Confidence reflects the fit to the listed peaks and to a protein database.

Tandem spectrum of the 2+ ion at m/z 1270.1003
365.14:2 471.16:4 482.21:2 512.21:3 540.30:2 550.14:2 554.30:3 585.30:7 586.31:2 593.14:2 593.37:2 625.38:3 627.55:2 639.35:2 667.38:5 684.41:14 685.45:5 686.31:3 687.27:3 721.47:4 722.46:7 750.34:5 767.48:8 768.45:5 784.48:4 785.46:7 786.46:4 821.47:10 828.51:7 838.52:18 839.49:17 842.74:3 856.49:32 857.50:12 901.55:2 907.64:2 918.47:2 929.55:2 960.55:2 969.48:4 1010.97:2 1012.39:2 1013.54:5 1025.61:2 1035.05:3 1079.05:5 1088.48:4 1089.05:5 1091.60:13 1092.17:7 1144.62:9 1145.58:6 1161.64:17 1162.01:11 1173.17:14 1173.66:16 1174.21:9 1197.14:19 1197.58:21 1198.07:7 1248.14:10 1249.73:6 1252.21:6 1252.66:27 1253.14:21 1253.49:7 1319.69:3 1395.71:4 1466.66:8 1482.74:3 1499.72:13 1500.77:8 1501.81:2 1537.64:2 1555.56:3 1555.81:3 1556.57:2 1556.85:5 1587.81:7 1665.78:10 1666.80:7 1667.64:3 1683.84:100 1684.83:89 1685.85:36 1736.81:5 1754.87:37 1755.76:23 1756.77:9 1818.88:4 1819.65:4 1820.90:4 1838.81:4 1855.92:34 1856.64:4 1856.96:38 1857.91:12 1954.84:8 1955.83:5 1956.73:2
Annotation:
365.14 y3
721.47 y6
1013.54 y8
1144.62 y9
1499.72 y12
1683.84 y14
1754.87 y15
1855.92 y16
1035.05 y18^2
1091.60 y19^2
1173.17 y20^2
471.16 b4
585.30 b5
684.41 b6
785.46 b7
856.49 b8
1395.71 b13
1818.88 b16
1161.64 b20^2
1197.14 b21^2
1482.74 y12-NH3
1665.78 y14-H2O
1736.81 y15-H2O
1838.81 y16-NH3
667.38 b6-NH3
767.48 b7-H2O
838.52 b8-H2O
1249.73 b12-NH3
828.51 a8
586.31 b5+i
685.45 b6+i
786.46 b7+i
857.50 b8+i
1145.58 y9+i
1500.77 y12+i
1684.83 y14+i
1755.76 y15+i
Suggested sequence: GHYLNVTAPSPEEMYERAEFAK [very strong]
Matched intensity: 57%; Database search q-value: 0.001; Source protein: Ribulose bisphosphate carboxylase large chain (cbbL, A0A1E7YS71); Location: 229-250; Order not shown by the fragments: G1-H2, P9-S10, P11-E13, Y15-E16, R17-E19

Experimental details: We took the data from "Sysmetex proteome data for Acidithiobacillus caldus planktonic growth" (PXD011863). Derived from Acidithiobacillus caldus. Peptides were produced with trypsin as the protease. Acquisition instrument: LTQ Orbitrap Elite. Fragments were measured at unit resolution, so match them within 0.5 m/z.